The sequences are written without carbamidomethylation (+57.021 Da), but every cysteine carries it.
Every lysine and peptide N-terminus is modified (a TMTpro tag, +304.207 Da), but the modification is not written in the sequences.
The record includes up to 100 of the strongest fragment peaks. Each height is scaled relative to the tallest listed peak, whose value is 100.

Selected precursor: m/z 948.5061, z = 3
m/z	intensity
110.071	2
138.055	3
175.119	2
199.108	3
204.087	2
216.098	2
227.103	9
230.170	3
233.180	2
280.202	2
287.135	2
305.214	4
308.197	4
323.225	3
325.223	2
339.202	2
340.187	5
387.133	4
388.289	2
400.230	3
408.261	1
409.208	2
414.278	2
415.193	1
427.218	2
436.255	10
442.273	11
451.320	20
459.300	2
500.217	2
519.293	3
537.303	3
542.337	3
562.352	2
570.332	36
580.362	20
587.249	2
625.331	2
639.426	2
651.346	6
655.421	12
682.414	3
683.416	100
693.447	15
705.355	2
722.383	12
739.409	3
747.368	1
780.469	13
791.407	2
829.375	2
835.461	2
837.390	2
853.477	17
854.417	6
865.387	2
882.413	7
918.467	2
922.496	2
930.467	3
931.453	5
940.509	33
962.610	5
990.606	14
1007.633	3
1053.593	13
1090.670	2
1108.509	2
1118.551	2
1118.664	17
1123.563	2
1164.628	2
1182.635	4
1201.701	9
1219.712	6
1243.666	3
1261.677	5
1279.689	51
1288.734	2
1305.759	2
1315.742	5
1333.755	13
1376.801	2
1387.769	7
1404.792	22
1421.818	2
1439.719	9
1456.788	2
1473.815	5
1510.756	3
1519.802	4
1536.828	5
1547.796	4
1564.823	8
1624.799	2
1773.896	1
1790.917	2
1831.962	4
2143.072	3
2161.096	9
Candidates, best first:
* HQLPPLQTNACPELSCLEK [very high, 99%]
Molecular formula: C111[13C]14H205N29[15N]4O37S2
Precursor mass error: -0.1 ppm
Bond coverage: 17 of 18
Protein match: Protein HEXIM1 (Hexim1, Q5M9G1)
Organism: Rattus norvegicus
Stretches of unproven order: P5-L6
Matched peaks:
110.071,immonium H
199.108,PE-CO internal
216.098,TN internal
227.103,PE internal
287.135,TNA internal
305.214,intact tag
308.197,LPP internal
339.202,QLP internal
340.187,PEL internal
387.133,CPE internal
414.278,a1
415.193,QTNA internal
427.218,PELS internal
436.255,QLPP internal
442.273,b1
451.320,y1
500.217,CPEL internal
537.303,PPLQT internal
542.337,a2
562.352,y2-H2O
570.332,b2
580.362,y2
587.249,PELSC internal
625.331,PLQTNA internal
651.346,PPLQTN internal
655.421,a3
683.416,b3
693.447,y3
747.368,y10-NH3++
780.469,b4
835.461,y4-H2O
853.477,y4
854.417,y12-H2O++
922.496,y5-H2O
940.509,y5
962.610,a6
990.606,b6
1053.593,y6
1090.670,a7
1118.664,b7
1123.563,b17-H2O++
1164.628,y7-H2O
1182.635,y7
1201.701,b8-H2O
1219.712,b8
1261.677,y8-H2O
1279.689,y8
1305.759,a9
1315.742,b9-H2O
1333.755,b9
1376.801,a10
1387.769,b10-NH3
1404.792,b10
1439.719,y9
1510.756,y10
1536.828,a11
1547.796,b11-NH3
1564.823,b11
1624.799,y11
1773.896,b13-NH3
1790.917,b13
2143.072,y16-H2O
2161.096,y16

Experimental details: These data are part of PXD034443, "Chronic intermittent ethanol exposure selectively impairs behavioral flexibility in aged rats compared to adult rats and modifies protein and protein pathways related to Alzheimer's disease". Sample source (organism): Rattus norvegicus. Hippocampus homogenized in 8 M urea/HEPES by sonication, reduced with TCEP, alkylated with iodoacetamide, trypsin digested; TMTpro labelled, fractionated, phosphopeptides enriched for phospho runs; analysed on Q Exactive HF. The digesting enzyme was trypsin. Tandem mass spectra were obtained on Q Exactive HF.